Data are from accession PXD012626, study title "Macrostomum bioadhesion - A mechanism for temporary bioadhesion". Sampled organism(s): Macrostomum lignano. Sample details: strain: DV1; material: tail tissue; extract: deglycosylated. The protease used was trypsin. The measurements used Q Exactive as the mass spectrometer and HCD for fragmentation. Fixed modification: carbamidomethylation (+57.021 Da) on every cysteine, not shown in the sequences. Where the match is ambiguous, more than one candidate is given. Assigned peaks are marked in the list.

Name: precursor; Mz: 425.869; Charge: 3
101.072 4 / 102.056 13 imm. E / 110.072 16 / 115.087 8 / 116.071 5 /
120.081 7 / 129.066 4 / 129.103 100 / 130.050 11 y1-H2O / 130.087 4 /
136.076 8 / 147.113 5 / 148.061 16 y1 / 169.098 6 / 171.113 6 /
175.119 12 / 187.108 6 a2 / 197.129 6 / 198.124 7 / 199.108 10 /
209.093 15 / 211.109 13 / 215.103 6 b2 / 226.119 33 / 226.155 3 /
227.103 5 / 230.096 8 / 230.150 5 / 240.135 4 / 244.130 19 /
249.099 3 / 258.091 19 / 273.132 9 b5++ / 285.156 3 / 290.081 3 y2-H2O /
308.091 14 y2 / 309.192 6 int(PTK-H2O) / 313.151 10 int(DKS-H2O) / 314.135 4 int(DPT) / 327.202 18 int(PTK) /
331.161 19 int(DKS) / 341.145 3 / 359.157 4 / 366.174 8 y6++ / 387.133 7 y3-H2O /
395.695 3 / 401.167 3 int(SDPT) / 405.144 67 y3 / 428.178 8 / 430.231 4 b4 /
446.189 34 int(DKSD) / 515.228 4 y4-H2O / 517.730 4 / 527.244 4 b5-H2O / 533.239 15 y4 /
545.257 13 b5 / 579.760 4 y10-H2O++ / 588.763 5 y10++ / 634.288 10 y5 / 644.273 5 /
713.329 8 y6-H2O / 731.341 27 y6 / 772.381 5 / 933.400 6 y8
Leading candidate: VDKSDPTKPCE
Certainty: 99%
PTMs: only the fixed ones
Chemical formula: C52H86N14O21S
Explained intensity: 49%
Cleavages seen: 10 of 10
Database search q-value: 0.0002
Neutral mass: 1274.585 Da
Stretches of unproven order: none